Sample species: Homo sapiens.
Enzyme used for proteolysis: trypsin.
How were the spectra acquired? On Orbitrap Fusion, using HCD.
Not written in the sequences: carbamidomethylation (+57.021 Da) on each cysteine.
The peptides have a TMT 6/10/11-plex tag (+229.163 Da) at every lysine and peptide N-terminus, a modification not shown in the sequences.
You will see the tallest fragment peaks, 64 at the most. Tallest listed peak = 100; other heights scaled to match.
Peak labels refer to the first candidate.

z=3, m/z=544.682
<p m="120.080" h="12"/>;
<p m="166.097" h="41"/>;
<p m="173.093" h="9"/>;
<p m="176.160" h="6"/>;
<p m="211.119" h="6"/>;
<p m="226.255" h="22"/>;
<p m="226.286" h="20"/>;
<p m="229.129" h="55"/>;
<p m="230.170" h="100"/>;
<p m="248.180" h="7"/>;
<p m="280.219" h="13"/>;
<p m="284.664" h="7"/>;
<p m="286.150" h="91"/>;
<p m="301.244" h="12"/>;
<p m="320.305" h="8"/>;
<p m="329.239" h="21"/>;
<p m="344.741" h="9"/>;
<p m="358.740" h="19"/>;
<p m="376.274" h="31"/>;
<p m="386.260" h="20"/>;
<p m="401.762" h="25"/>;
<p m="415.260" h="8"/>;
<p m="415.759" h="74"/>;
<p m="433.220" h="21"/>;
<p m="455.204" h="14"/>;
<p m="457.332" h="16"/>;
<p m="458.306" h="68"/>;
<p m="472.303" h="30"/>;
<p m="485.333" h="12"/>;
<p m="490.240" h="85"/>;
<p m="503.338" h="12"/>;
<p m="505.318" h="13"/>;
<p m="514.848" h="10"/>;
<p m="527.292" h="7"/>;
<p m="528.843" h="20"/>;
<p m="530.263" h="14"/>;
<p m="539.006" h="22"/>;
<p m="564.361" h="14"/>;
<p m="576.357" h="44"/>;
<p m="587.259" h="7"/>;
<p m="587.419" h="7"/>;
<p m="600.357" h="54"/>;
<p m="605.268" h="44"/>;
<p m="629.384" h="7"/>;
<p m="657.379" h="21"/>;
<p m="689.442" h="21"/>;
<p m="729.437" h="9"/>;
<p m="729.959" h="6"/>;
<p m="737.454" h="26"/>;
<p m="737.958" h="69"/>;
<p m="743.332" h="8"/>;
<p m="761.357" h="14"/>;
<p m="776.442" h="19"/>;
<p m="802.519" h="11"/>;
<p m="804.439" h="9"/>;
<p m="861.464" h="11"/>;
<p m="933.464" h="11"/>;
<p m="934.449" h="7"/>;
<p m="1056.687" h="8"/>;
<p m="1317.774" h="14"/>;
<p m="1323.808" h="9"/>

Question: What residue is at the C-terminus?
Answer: K = lysine.

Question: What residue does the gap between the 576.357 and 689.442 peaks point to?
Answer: Difference 113.085, in line with leucine or isoleucine (L/I) (residue mass 113.084).

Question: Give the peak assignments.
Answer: 230.170 -> intact tag; 415.759 -> b3²⁺; 576.357 -> y3; 376.274 -> y1; 472.303 -> b4²⁺; 401.762 -> y5²⁺; 539.006 -> p-NH3³⁺; 689.442 -> y4; 528.843 -> b5²⁺; 358.740 -> b2²⁺; 564.361 -> b6²⁺; 505.318 -> y2; 802.519 -> y5; 1056.687 -> b5; 587.419 -> b1

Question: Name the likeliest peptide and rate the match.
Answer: KENLLAEK
Conf.: secure, 99%

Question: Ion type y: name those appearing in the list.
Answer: y1, y2, y3, y4 and y5.

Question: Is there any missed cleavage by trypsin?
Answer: Cleavage was missed after K1, for a total of 1.

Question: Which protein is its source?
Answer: Dolichyl-diphosphooligosaccharide--protein glycosyltransferase subunit TUSC3 (TUSC3, Q13454), residues 45 to 52.

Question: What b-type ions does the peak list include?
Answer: b1, b2, b3, b4, b5 and b6.